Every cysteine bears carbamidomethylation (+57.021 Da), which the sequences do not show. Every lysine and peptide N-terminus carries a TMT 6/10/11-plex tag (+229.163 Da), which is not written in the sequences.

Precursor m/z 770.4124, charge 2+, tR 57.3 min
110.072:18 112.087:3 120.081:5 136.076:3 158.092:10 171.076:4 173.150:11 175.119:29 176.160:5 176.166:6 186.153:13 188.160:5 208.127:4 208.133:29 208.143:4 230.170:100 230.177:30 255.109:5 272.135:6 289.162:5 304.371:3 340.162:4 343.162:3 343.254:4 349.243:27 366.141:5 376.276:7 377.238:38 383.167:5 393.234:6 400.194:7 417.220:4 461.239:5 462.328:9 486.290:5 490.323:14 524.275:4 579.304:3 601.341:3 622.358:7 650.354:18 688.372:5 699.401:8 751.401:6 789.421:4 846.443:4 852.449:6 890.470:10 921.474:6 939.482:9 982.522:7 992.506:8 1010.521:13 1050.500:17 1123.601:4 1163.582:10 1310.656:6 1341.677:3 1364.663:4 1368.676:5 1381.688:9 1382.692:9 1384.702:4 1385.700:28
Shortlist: {"FICTTSAIQNR": 0.99}
Chemical formula: C63[13C]4H111N18[15N]O20S
Precursor mass error: +1.6 ppm
Cleavages seen: 10 of 10
Species: Homo sapiens
Precursor neutral mass: 1538.810 Da
Stretches of unproven order: none
Peak identities: y1 (175.119), y2 (289.162), y3 (417.220), y5 (601.341), y6 (688.372), y7 (789.421), y8 (890.470), y9 (1050.500), y10 (1163.582), b1 (377.238), b2 (490.323), b3 (650.354), b4 (751.401), b5 (852.449), b6 (939.482), b7 (1010.521), b8 (1123.601), y1-17 (158.092), y2-17 (272.135), y3-17 (400.194), b6-18 (921.474), b7-18 (992.506), a1 (349.243), a2 (462.328), a3 (622.358), a7 (982.522), immonium R-17 (112.087), immonium F (120.081), tag ion (230.170)

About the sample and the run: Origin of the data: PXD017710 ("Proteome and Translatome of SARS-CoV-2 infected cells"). The sample was prepared from Homo sapiens. Experimental condition: run type: fraction series; material: cells; fraction: 7. Protein digestion was performed with trypsin. Which instrument and fragmentation? Q Exactive HF and HCD.